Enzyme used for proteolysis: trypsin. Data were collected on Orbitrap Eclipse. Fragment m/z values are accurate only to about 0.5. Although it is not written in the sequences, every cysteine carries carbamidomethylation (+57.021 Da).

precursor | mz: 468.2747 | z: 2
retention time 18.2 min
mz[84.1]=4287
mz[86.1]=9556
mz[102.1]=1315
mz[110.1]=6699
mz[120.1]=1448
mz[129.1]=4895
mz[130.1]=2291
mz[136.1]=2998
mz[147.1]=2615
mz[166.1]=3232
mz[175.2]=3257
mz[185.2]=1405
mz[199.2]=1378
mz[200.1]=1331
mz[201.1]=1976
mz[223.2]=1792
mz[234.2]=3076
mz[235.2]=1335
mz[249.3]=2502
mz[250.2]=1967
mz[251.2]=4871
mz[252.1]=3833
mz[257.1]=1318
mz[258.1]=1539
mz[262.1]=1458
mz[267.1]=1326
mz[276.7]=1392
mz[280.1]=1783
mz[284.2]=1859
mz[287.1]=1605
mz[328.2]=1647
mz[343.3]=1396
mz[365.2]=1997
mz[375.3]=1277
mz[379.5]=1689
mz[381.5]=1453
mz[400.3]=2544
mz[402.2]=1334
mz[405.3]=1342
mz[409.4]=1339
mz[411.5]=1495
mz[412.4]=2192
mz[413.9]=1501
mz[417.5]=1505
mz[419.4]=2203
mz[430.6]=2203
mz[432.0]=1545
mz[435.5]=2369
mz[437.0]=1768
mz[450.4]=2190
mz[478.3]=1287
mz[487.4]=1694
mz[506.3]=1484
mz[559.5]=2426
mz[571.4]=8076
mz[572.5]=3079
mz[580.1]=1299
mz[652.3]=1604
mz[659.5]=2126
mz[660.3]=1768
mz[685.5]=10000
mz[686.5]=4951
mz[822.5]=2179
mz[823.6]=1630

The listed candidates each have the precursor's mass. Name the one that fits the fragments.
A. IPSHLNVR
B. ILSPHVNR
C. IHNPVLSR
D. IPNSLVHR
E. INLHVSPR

Option C: IHNPVLSR.

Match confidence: fairly high, 95%
What each peak is:
mz,ion
110.1,Imm-H
175.2,y1
223.2,a2
251.2,b2
343.3,y6^2
365.2,b3
375.3,y3
571.4,y5
572.5,y5+i
685.5,y6
686.5,y6+i
822.5,y7